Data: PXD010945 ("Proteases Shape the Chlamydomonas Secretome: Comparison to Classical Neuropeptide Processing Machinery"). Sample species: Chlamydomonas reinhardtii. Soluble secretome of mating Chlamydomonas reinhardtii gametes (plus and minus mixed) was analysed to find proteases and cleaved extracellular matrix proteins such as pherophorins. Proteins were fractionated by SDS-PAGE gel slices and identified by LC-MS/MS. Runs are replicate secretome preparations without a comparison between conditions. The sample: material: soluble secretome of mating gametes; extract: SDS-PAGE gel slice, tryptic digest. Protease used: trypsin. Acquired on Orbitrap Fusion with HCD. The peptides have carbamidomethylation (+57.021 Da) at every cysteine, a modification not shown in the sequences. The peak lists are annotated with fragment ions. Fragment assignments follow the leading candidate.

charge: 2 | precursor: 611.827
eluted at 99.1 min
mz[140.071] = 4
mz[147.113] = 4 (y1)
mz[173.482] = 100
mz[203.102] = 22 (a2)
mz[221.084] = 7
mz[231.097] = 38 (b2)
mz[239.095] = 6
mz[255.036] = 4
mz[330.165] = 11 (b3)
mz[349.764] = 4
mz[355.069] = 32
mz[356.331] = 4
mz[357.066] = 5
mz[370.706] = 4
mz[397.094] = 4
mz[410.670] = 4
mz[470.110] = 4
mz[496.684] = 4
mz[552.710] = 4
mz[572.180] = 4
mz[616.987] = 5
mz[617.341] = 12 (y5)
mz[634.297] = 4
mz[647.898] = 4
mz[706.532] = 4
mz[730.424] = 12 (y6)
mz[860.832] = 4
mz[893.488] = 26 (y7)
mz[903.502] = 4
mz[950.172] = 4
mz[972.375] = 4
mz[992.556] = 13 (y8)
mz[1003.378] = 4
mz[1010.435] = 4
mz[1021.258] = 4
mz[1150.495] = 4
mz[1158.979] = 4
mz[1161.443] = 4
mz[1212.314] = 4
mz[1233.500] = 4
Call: TEVYIGNWLK
Confidence: secure, 99%
Alternative assignments: none
Modifications: none
Chemical formula: C58H87N13O16
Theoretical neutral mass: 1221.6394 Da
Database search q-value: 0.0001
Protein: NADP-dependent oxidoreductase domain-containing protein (CHLRE_17g699900v5, A0A2K3CNV0)
Protein positions: 68-77
Species: Chlamydomonas reinhardtii
Precursor neutral mass: 1221.639 Da
Order not fixed by the main ion series: T1-E2, G6-L9